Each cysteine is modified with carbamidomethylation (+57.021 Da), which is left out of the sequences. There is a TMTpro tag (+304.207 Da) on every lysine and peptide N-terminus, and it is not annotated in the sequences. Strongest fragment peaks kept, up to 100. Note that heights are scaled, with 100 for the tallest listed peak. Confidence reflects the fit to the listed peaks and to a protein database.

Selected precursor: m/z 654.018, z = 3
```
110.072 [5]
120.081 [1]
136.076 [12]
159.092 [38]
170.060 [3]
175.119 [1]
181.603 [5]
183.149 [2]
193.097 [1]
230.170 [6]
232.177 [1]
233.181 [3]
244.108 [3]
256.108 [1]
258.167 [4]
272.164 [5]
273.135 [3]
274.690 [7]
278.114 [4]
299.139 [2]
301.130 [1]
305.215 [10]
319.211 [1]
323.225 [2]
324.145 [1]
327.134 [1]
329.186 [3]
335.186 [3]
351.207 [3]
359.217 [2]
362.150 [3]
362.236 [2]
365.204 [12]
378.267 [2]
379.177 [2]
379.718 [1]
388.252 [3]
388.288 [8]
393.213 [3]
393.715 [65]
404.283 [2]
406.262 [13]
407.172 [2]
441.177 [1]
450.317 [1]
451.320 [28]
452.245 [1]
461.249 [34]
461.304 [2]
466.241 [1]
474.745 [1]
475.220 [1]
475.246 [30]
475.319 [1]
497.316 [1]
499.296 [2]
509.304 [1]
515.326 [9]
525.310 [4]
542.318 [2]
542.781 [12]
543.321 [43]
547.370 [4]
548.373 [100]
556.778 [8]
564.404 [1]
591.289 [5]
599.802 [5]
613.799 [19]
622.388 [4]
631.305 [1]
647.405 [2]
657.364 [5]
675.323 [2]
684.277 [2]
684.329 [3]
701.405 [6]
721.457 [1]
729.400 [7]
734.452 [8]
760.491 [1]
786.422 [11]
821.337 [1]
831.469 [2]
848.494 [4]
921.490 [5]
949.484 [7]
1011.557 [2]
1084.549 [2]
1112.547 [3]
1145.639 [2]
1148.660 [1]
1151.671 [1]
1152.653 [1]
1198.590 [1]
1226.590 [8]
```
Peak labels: 451.320 [y1] | 548.373 [y2] | 274.690 [y2++] | 734.452 [y3] | 848.494 [y4] | 1011.557 [y5] | 406.262 [b1] | 543.321 [b2] | 272.164 [b2++] | 729.400 [b3] | 365.204 [b3++] | 786.422 [b4] | 393.715 [b4++] | 949.484 [b5] | 475.246 [b5++] | 1112.547 [b6] | 556.778 [b6++] | 1226.590 [b7] | 613.799 [b7++] | 359.217 [y3-NH3++] | 831.469 [y4-NH3] | 525.310 [b2-H2O] | 466.241 [b5-H2O++] | 378.267 [a1] | 515.326 [a2] | 701.405 [a3] | 921.490 [a5] | 1084.549 [a6] | 1198.590 [a7] | 244.108 [int(WG)] | 273.135 [int(NW-CO)] | 278.114 [int(YN)] | 299.139 [int(YY-CO)] | 301.130 [int(NW)] | 324.145 [int(HW)] | 327.134 [int(YY)] | 407.172 [int(WGY)] | 441.177 [int(YYN)] | 110.072 [imm. H] | 136.076 [imm. Y] | 159.092 [imm. W] | 305.215 [whole tag]
Ranking:
1. THWGYYNWPK (very strong, 99%)
Modifications: only the fixed ones
Bond coverage: 9 of 9
Source protein: Proteasome activator complex subunit 4 (Psme4, Q5SSW2)
Species: Mus musculus
Measured neutral mass: 1959.032 Da
Residues the ladder does not order: none

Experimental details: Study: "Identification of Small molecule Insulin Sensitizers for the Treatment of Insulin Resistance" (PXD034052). Species sampled: Mus musculus. The sample: multiplex: pooled TMTpro-16plex channels of mixed experimental conditions. Proteins were digested with trypsin. Precursors were fragmented using HCD; instrument: Orbitrap Eclipse.